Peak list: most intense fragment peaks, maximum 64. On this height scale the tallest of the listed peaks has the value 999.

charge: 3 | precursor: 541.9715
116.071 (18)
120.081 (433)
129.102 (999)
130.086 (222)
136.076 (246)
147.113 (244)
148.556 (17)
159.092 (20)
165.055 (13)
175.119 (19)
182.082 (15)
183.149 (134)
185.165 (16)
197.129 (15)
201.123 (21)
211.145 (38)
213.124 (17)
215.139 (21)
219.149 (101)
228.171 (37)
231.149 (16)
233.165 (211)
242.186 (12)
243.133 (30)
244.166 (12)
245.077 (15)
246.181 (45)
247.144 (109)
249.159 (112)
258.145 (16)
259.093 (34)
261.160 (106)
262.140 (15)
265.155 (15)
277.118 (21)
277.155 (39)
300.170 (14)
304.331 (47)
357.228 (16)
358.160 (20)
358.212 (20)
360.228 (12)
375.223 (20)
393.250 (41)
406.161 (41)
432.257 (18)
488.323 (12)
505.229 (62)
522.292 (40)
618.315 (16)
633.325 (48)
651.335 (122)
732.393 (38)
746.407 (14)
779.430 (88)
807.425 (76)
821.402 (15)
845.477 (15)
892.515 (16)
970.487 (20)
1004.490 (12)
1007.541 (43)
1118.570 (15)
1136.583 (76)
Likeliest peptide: KVFIEDLKEEFVK, high, 99%
Mods: none
Formula: C77H122N16O22
Mass error: +0.4 ppm
Bond coverage: 10 of 12
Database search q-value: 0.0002
Neutral mass: 1622.893 Da
Stretches of unproven order: K1-V2, F3-I4
Peak assignments: 147.113 = y1, 246.181 = y2, 393.250 = y3, 197.129 = y3^2, 522.292 = y4, 651.335 = y5, 779.430 = y6, 892.515 = y7, 1007.541 = y8, 1136.583 = y9, 228.171 = b2, 488.323 = b4, 732.393 = b6, 845.477 = b7, 129.102 = y1-H2O, 130.086 = y1-NH3, 633.325 = y5-H2O, 1118.570 = y9-H2O, 211.145 = b2-NH3, 357.228 = b3-H2O, 358.212 = b3-NH3, 358.160 = internal IED, 360.228 = internal VFI, 406.161 = internal EEF, 505.229 = internal FIED, 120.081 = imm F

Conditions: The sample was digested using trypsin. Data acquired on Q Exactive.